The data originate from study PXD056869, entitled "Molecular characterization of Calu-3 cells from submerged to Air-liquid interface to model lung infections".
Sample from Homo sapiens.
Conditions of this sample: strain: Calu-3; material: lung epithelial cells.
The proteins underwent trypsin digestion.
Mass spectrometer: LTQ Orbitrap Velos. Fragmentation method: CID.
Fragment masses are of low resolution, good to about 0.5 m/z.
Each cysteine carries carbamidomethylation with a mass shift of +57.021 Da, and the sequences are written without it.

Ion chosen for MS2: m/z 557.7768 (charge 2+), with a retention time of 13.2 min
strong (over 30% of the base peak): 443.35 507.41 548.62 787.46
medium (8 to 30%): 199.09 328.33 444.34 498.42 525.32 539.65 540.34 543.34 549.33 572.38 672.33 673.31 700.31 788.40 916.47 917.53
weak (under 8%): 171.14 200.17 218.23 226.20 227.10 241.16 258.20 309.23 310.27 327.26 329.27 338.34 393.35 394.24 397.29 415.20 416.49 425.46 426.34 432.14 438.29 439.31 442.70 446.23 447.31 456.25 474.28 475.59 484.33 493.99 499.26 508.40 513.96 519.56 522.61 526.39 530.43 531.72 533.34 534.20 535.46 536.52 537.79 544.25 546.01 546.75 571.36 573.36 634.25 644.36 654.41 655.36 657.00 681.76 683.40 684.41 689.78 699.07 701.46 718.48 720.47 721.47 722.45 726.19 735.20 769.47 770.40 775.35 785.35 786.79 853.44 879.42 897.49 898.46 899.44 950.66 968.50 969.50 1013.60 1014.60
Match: TPESQEPQAK
Match confidence: firm
Mods: none
Theoretical neutral mass: 1113.5302 Da
From protein: MARCKS-related protein (MARCKSL1, P49006)
Residues: 148-157
Organism: Homo sapiens
Termini: one end was not made by the enzyme
Residues the ladder does not order: P7-Q8
Annotation:
a2: 171.14
b2: 199.09
y2: 218.23
b3 or y3-H2O: 328.33
b4-H2O: 397.29
b4: 415.20
y4-NH3: 426.34
y4: 443.35
y4 isotope: 444.34
y9-H2O^2: 498.42
y9^2: 507.41
b5-H2O: 525.32
b5-H2O isotope: 526.39
b5: 543.34
b5 isotope: 544.25
parent-H2O^2: 548.62
y5: 572.38
y5 isotope: 573.36
b6-H2O: 654.41
b6: 672.33
b6 isotope: 673.31
y6-NH3: 683.40
y6: 700.31
y6 isotope: 701.46
y7: 787.46
y7 isotope: 788.40
b8-H2O: 879.42
b8: 897.49
y8: 916.47
y8 isotope: 917.53
b9: 968.50
b9 isotope: 969.50
y9: 1013.60
y9 isotope: 1014.60